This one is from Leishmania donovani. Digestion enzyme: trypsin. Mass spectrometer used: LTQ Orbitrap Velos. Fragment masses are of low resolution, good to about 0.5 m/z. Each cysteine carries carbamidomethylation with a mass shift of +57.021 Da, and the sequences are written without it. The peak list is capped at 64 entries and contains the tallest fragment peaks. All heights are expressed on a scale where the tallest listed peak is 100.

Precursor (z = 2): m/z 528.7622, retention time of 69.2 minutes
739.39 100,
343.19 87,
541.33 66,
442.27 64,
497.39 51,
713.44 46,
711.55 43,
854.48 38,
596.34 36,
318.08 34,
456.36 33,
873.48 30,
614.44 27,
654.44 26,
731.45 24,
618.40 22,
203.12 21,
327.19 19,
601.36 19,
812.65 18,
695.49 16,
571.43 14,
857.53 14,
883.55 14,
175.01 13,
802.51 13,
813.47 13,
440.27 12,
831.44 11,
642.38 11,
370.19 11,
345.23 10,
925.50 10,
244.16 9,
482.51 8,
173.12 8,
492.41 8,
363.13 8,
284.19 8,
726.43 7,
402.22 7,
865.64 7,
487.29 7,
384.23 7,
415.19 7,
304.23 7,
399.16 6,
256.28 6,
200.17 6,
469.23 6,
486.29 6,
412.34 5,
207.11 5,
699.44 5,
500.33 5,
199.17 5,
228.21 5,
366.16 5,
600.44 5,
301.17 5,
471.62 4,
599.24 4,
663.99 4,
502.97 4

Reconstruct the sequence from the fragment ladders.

Precursor neutral mass is 1055.510 Da (m/z 528.7622, charge state 2+).

From a start of water plus a proton (19.018), the y ions read from the C-terminal end:
y? 343.19: +324.17 = a gap, not read here
y? 456.36: +113.17 = L/I
y? 571.43: +115.07 = D
y? 642.38: +70.95 = A
y? 739.39: +97.01 = P
y? 854.48: +115.09 = D
y? 925.50: +71.02 = A
What is left from the last y ion to MH+: 131.02 = M

b ions: N-terminus first, starting mass one proton (1.007):
b2 203.12: +202.11 = a gap, perhaps A + M, or D + S, or T + T
b3 318.08: +114.96 = D
b4 415.19: +97.11 = P
b5 486.29: +71.10 = A
b6 601.36: +115.07 = D

Sequence with mass gaps: MADPADL<324.17>. Any L could be I.

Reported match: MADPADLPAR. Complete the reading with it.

PAR weighs 324.191, for the gap of 324.17.
Calculated mass 1055.507 Da; observed 1055.510 Da.

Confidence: confident, 99%
Annotation:
343.19	y3
456.36	y4
571.43	y5
642.38	y6
739.39	y7
370.19	y7^2
854.48	y8
925.50	y9
203.12	b2
318.08	b3
415.19	b4
486.29	b5
601.36	b6
228.21	y2-H2O
175.01	y1 or a2